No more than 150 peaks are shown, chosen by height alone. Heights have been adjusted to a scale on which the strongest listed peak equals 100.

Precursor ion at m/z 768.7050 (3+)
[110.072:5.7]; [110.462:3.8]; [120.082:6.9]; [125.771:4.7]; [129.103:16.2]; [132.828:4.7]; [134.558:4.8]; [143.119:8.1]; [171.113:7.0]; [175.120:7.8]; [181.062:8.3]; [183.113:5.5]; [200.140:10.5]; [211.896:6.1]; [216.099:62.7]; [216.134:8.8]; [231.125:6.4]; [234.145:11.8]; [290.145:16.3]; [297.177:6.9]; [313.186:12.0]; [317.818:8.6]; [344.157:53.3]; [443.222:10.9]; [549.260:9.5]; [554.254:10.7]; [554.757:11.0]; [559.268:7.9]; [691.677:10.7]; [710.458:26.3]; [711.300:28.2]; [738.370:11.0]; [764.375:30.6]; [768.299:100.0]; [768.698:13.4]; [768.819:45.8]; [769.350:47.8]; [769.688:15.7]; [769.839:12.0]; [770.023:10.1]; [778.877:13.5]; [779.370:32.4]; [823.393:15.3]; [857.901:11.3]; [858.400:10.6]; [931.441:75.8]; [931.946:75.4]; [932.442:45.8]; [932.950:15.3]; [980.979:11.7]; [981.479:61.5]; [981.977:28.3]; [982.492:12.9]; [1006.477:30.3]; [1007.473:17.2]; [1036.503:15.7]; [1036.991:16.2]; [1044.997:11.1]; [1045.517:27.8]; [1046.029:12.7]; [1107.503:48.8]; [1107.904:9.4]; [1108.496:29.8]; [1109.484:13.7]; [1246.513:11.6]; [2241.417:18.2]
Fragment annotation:
- 110.072: imm. H
- 120.082: imm. F
- 129.103: y1-H2O
- 216.099: b2
- 216.134: y2-H2O
- 234.145: y2
- 313.186: PSK internal
- 344.157: b3
- 443.222: b4
- 549.260: y5
- 554.254: y10++
- 554.757: y10++ isotope
- 764.375: y7
- 778.877: y14++
- 857.901: y16++
- 858.400: y16++ isotope
- 931.441: y17++
- 931.946: y17++ isotope
- 932.442: y17++ 2nd isotope
- 932.950: y17++ 3rd isotope
- 980.979: y18++
- 1036.503: y19-NH3++
- 1044.997: y19++
- 1107.503: y10
Top hit: SQQVFASPSKHPMDSKGEESK, probability 0.90
Calculated monoisotopic mass: 2303.0852 Da | Explained intensity: 43% | From protein: Uncharacterized protein KIAA0930 (KIAA0930, Q6ICG6) | Precursor neutral mass: 2303.093 Da | Order not fixed by the main ion series: S1-Q2, A6-S7, P8-H11, P12-D14, S15-K16, G17-E19, S20-K21

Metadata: The sample material stems from Homo sapiens. The digestion used trypsin. Note that fragmentation was by HCD.